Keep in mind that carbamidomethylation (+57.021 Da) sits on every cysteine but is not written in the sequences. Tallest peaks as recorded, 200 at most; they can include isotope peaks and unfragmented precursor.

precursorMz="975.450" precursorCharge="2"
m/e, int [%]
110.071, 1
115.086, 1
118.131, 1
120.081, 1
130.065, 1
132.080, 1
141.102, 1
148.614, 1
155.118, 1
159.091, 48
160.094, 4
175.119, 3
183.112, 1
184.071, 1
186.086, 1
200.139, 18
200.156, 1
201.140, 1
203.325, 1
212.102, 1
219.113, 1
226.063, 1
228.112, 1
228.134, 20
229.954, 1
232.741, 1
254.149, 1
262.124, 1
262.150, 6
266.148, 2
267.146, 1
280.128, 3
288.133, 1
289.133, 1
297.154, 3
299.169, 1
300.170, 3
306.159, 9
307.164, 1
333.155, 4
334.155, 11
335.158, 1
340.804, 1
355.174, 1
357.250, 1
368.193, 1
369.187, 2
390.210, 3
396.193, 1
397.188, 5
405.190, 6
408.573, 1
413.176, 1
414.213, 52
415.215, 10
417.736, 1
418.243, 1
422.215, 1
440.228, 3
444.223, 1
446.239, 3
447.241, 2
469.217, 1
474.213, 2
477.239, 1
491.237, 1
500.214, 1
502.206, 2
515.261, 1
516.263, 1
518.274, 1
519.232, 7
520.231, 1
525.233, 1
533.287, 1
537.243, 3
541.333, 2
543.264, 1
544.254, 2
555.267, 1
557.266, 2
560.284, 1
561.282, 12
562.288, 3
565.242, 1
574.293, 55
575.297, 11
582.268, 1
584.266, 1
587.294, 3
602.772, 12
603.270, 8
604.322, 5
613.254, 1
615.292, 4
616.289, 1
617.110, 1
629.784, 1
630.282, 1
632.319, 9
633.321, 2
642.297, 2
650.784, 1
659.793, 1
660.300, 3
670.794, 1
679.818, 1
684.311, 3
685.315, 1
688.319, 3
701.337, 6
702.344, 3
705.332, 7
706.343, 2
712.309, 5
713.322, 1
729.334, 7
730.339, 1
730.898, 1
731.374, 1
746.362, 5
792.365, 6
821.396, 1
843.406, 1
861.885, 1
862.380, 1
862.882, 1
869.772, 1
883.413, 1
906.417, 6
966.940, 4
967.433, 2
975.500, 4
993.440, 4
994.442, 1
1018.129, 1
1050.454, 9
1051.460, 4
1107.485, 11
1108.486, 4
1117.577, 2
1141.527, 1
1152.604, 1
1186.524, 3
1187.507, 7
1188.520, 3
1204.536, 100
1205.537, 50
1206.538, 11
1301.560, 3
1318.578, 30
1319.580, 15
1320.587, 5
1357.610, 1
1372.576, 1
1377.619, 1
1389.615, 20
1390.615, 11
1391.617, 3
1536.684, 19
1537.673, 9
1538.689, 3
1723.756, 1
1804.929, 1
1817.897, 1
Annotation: 175.119 = y_1 +R | 262.150 = y_2 +S | 390.210 = y_3 +Q | 477.239 = y_4 +S | 574.293 = y_5 +P | 705.332 = y_6 +M | 792.365 = y_7 +S | 906.417 = y_8 +N | 993.440 = y_9 +S | 1050.454 = y_10 +G | 1107.485 = y_11 +G | 1204.536 = y_12 +P | 602.772 = y_12++ | 1318.578 = y_13 +N | 659.793 = y_13++ | 1389.615 = y_14 +A | 1536.684 = y_15 +F | 861.885 = y_16++ +W | 228.134 = b_2 +NL | 414.213 = b_3 +W | 561.282 = b_4 +F | 632.319 = b_5 +A | 746.362 = b_6 +N | 843.406 = b_7 +P | 557.266 = y_5-NH3 | 1186.524 = y_12-H2O | 1187.507 = y_12-NH3 | 1301.560 = y_13-NH3 | 650.784 = y_13-H2O++ | 1372.576 = y_14-NH3 | 397.188 = b_3-NH3 | 544.254 = b_4-NH3 | 615.292 = b_5-NH3 | 729.334 = b_6-NH3 | 883.413 = b_8-NH3 | 200.139 = a_2 | 533.287 = a_4 | 604.322 = a_5 | 966.940 = prec-NH3++ | 186.086 = int AN | 212.102 = int NP | 219.113 = int FA | 300.170 = int LW | 306.159 = int WF-CO | 333.155 = int FAN | 334.155 = int WF | 405.190 = int WFA | 413.176 = int PGGSN | 447.241 = int LWF | 518.274 = int LWFA | 519.232 = int WFAN | 120.081 = F immonium | 159.091 = W immonium | 160.094 = W immonium isotope | 201.140 = a_2 isotope | 307.164 = int WF-CO isotope | 335.158 = int WF isotope | 415.215 = b_3 isotope | 520.231 = int WFAN isotope | 562.288 = b_4 isotope | 575.297 = y_5 isotope | 603.270 = y_12++ isotope | 633.321 = b_5 isotope | 730.339 = b_6-NH3 isotope | 862.380 = y_16++ isotope | 862.882 = y_16++ 2nd isotope | 994.442 = y_9 isotope | 1051.460 = y_10 isotope | 1108.486 = y_11 isotope | 1188.520 = y_12-NH3 isotope | 1205.537 = y_12 isotope | 1206.538 = y_12 2nd isotope | 1319.580 = y_13 isotope | 1320.587 = y_13 2nd isotope | 1390.615 = y_14 isotope | 1391.617 = y_14 2nd isotope
Peptide candidates:
* NLWFANPGGSNSMPSQSR (99%)
Mods: none | Molecular formula: C83H124N26O27S

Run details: Source organism: Homo sapiens. Ion dissociation was performed by HCD.